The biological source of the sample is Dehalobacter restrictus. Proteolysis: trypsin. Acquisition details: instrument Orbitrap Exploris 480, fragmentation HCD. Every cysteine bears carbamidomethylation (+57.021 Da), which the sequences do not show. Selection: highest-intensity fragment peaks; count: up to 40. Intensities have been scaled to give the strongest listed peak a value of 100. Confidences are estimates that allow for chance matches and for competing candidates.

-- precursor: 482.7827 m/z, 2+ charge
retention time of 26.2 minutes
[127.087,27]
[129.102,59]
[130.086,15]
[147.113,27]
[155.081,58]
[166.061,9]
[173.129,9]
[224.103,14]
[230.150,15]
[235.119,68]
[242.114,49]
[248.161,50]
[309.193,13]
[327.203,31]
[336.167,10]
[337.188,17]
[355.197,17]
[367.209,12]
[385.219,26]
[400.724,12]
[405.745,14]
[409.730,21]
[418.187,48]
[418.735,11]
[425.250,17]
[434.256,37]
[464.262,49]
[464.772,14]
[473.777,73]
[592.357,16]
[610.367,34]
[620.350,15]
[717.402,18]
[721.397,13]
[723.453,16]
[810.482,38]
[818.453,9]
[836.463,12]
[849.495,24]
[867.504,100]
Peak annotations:
147.11,y1 +K
248.16,y2 +T
385.22,y3 +H
610.37,y5 +KP
723.45,y6 +I
810.48,y7 +S
405.75,y7++
867.50,y8 +G
434.26,y8++
155.08,b2 +PG
242.11,b3 +S
355.20,b4 +I
717.40,b7 +KPH
818.45,b8 +T
409.73,b8++
129.10,y1-H2O
130.09,y1-NH3
230.15,y2-H2O
367.21,y3-H2O
464.26,y4-H2O
592.36,y5-H2O
849.50,y8-H2O
425.25,y8-H2O++
224.10,b3-H2O
337.19,b4-H2O
400.72,b8-H2O++
127.09,a2
327.20,a4
473.78,precursor-H2O++
235.12,int(PH)
336.17,int(PHT)
Leading candidate: PGSIKPHTK (very strong, 98%)
Modified residues: none
Elemental formula: C43H73N13O12
Monoisotopic mass: 963.5502 Da
Error: +0.7 ppm
Intensity explained: 87%
Bond coverage: 7 of 8
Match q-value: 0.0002
Species: Dehalobacter restrictus
Neutral mass: 963.551 Da
Residues whose order the peaks leave open: K5-P6